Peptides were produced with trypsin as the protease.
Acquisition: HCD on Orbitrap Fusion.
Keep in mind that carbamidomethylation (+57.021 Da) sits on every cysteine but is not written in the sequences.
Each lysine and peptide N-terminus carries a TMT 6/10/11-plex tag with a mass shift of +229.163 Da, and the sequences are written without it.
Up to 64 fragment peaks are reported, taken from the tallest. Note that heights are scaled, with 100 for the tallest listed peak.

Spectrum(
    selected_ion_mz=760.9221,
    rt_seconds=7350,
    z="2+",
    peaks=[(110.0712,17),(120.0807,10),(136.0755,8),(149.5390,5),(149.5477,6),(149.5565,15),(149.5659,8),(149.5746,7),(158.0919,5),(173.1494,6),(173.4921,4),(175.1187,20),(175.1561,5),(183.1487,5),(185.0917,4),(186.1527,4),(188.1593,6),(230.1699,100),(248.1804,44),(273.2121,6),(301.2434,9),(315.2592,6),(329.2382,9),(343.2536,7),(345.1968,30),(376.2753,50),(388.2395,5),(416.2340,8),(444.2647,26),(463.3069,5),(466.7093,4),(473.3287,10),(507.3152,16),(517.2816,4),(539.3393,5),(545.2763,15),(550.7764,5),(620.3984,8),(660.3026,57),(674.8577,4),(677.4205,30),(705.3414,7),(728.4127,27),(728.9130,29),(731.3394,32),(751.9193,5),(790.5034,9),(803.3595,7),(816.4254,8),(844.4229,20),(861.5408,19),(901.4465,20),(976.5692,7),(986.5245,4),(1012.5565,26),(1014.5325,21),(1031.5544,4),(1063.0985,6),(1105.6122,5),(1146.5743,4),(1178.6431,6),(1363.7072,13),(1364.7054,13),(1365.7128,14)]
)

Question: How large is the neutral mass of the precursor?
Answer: Take the m/z, subtract 1.00728, multiply what remains by 2, and you get 1519.830 Da.

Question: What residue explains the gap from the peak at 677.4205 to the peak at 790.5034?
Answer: The gap is 113.0829, which matches leucine or isoleucine (L/I), residue mass 113.0841.

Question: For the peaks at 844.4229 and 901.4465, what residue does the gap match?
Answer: The spacing of 57.0236 matches glycine (G), whose residue mass is 57.0215.

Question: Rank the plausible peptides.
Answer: DAEDAIGLMK (0.99)

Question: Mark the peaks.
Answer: 230.1699 is whole tag; 345.1968 is b(1); 376.2753 is y(1); 388.2395 is a(2); 416.2340 is b(2); 507.3152 is y(2); 517.2816 is a(3); 545.2763 is b(3); 620.3984 is y(3); 660.3026 is b(4); 677.4205 is y(4); 731.3394 is b(5); 751.9193 is prec-H2O++; 790.5034 is y(5); 816.4254 is a(6); 844.4229 is b(6); 861.5408 is y(6); 901.4465 is b(7); 976.5692 is y(7); 1014.5325 is b(8); 1105.6122 is y(8)

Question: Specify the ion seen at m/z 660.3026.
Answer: Ion: b(4). m/z: 660.3026. Corresponds to the first 4 residues (DAED), charge 1+.